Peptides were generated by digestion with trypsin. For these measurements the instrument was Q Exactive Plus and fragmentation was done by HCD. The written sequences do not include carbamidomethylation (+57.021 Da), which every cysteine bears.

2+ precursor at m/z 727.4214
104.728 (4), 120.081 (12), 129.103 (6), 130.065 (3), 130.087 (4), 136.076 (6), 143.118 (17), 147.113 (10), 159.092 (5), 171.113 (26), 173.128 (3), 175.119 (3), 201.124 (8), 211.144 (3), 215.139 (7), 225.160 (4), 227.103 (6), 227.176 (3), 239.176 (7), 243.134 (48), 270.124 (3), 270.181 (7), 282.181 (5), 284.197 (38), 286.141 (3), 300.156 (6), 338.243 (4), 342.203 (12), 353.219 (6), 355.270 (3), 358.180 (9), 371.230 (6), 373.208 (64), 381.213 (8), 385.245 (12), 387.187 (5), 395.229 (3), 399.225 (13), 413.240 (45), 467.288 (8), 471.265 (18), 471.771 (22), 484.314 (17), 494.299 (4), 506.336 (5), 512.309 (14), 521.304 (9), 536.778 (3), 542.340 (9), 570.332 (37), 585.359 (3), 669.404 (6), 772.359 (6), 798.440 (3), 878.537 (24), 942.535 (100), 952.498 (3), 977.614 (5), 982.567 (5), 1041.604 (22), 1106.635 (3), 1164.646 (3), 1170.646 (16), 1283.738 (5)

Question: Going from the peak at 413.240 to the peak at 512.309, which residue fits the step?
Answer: Measured gap 99.069 versus residue mass 99.068: a match to valine (V).

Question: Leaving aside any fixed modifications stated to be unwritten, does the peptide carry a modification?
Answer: Yes, it bears oxidation on M8.

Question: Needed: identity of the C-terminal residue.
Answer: Lysine, K.

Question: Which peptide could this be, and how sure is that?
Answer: GLLEVPLM[Oxidation]LVPEK, 0.99

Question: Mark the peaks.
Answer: 942.535 (y8) | 373.208 (y3) | 243.134 (internal LE) | 413.240 (b4) | 284.197 (b3) | 570.332 (internal PLM[Oxidation]LV) | 171.113 (b2) | 878.537 (y8-CH4SO) | 1041.604 (y9) | 471.771 (y8++) | 471.265 (internal PLM[Oxidation]L) | 143.118 (a2) | 484.314 (a5) | 1170.646 (y10) | 512.309 (b5) | 342.203 (internal LEV) | 385.245 (a4) | 147.113 (y1) | 358.180 (internal PLM[Oxidation]) | 521.304 (y9++) | 215.139 (internal LE-CO) | 227.103 (internal PE) | 129.103 (y1-H2O) | 982.567 (b9) | 1283.738 (y11) | 130.087 (y1-NH3) | 494.299 (b5-H2O) | 211.144 (internal PL) | 227.176 (internal LL) | 395.229 (b4-H2O) | 585.359 (y5)

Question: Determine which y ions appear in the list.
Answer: y1, y3, y5, y8, y9, y10 and y11.